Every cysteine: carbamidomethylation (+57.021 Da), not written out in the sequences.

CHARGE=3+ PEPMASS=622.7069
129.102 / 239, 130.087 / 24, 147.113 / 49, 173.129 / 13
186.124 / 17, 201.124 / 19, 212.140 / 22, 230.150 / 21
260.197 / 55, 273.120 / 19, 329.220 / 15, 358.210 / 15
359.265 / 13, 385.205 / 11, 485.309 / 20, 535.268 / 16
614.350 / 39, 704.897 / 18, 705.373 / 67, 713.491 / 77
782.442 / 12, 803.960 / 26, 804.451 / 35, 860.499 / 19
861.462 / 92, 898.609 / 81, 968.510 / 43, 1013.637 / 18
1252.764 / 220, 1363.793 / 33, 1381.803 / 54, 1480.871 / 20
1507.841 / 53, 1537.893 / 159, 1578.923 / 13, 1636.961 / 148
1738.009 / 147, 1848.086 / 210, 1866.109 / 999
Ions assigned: 129.102 -> y1-H2O, 130.087 -> y1-NH3, 147.113 -> y1, 173.129 -> int TV-CO, 186.124 -> int GK, 201.124 -> int TV, 212.140 -> b2-H2O, 230.150 -> b2, 260.197 -> y2, 329.220 -> b3, 359.265 -> y3, 385.205 -> int VGVE, 485.309 -> b5, 614.350 -> b6, 704.897 -> b15^2+, 713.491 -> y7, 782.442 -> b8, 803.960 -> b17^2+, 860.499 -> b18^2+, 898.609 -> y9, 968.510 -> b10, 1013.637 -> y10, 1252.764 -> y13, 1363.793 -> y14-H2O, 1381.803 -> y14, 1480.871 -> y15, 1507.841 -> b16, 1537.893 -> y16, 1636.961 -> y17, 1738.009 -> y18, 1866.109 -> p
Peptide matches:
* KTVGVEPAADGKGVVVVIK | 99%
Modified residues: none; Elemental formula: C84H148N22O25; Mass error: +0.1 ppm; Cleavages seen: 14 of 18; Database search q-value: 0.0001; From protein: Large ribosomal subunit protein eL28 (RPL28, P46779); Residues whose order the peaks leave open: P7-A8, G11-K12, G13-V15

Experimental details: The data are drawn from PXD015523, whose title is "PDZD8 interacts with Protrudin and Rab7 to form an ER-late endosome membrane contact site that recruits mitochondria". The sample was prepared from Homo sapiens. The digestion used trypsin. What were the spectra measured on? Q Exactive Plus. Where isotope peaks gave a fragment's charge, it was converted to its singly charged m/z.